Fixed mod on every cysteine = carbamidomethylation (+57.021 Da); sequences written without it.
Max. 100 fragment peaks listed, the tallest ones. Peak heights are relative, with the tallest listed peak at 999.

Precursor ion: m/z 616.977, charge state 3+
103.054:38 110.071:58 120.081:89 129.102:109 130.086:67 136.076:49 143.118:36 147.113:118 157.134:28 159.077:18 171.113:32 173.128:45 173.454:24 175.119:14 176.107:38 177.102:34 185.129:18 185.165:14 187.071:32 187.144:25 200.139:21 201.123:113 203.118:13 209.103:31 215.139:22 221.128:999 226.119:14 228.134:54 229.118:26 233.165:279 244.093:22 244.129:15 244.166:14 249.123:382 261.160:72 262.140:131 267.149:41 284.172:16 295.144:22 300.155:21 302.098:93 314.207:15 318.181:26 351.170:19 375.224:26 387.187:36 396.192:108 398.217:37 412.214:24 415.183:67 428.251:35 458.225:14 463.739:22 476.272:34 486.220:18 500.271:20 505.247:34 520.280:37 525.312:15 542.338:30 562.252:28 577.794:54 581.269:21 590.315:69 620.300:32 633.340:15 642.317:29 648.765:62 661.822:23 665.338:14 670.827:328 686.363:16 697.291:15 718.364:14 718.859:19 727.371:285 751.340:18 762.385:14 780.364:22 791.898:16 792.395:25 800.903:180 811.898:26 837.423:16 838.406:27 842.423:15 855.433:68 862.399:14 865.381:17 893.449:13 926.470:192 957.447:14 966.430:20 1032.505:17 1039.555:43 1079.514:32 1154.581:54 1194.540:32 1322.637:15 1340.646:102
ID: TFFIGEDIAQHNTIDK (high)
PTMs: none | Elemental formula: C83H125N21O27 | Theoretical neutral mass: 1847.9054 Da | Explained intensity: 80% | Bond coverage: 14 of 15 | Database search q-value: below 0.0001 | Protein's organism: Sulfurospirillum multivorans | Observed mass: 1847.909 Da | Order not shown by the fragments: T1-F2
Explained peaks:
a(2): 221.128
b(2): 249.123
y(12)++: 670.827
y(6): 727.371
internal-FI-CO: 233.165
y(8): 926.470
y(14)++: 800.903
y(2): 262.140
y(1): 147.113
internal-DI-CO: 201.123
y(1)-H2O: 129.102
b(3): 396.192
y(12): 1340.646
internal-GED: 302.098
F immonium: 120.081
internal-FI: 261.160
y(5): 590.315
y(7): 855.433
internal-IGED: 415.183
y(1)-NH3: 130.086
H immonium: 110.071
y(10): 1154.581
y(10)++: 577.794
y(9): 1039.555
internal-FF-CO: 267.149
y(9)++: 520.280
internal-IG-CO: 143.118
y(4): 476.272
internal-GE: 187.071
internal-IG: 171.113
y(11)++: 642.317
internal-IA-CO: 157.134
y(7)-NH3: 838.406
internal-DI: 229.118
y(3): 375.224
internal-FIG: 318.181
y(14)-NH3++: 792.395
internal-TI-CO: 187.144
y(12)-H2O++: 661.822
internal-FF: 295.144
internal-TI: 215.139
y(8)++: 463.739
internal-IGE: 300.155
y(13)-NH3++: 718.859
internal-IA: 185.129
internal-GE-CO: 159.077
y(7)-H2O: 837.423
y(14)-H2O++: 791.898
y(12)-H2O: 1322.637
y(2)-H2O: 244.129
y(13)-H2O++: 718.364

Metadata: The study covers Sulfurospirillum multivorans and Sulfurospirillum cavolei NBRC 109482. Peptides were produced with trypsin as the protease. Spectra were acquired by HCD fragmentation; the instrument was Orbitrap Fusion.